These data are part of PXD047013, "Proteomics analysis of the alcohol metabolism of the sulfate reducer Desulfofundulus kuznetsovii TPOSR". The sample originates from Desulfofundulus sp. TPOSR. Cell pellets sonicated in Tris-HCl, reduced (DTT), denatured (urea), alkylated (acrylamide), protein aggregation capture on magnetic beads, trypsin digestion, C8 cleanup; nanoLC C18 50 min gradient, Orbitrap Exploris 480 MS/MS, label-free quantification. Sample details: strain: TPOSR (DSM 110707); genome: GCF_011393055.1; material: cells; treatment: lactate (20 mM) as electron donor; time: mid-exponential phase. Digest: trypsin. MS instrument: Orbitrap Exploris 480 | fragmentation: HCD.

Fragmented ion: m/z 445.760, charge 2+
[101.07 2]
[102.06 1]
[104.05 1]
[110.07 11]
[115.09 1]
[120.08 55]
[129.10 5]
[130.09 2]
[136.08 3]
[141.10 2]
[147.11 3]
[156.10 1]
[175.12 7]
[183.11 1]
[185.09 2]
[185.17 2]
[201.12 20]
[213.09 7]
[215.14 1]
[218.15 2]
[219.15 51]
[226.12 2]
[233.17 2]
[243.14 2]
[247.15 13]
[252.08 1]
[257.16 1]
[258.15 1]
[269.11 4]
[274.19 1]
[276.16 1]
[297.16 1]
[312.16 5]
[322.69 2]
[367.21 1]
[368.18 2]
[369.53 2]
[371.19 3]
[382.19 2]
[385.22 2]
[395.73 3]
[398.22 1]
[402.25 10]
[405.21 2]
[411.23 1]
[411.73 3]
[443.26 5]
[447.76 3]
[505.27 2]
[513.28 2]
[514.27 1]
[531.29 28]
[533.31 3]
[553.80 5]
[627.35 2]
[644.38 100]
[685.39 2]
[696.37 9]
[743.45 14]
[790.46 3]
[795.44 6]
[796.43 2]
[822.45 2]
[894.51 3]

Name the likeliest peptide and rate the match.
FVIEQVR, 0.98

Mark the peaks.
175.12 y1, 274.19 y2, 402.25 y3, 531.29 y4, 644.38 y5, 322.69 y5^2, 743.45 y6, 247.15 b2, 257.16 y2-NH3, 385.22 y3-NH3, 513.28 y4-H2O, 514.27 y4-NH3, 627.35 y5-NH3, 219.15 a2, 215.14 IE-CO internal, 243.14 IE internal, 371.19 IEQ internal, 101.07 imm Q, 102.06 imm E, 120.08 imm F
Likely interfering peptide: LMHVSNLYHIEPQAK (4+), giving 147.11 y1, 218.15 y2, 382.19 b3, 443.26 y4, 685.39 y6, 822.45 y7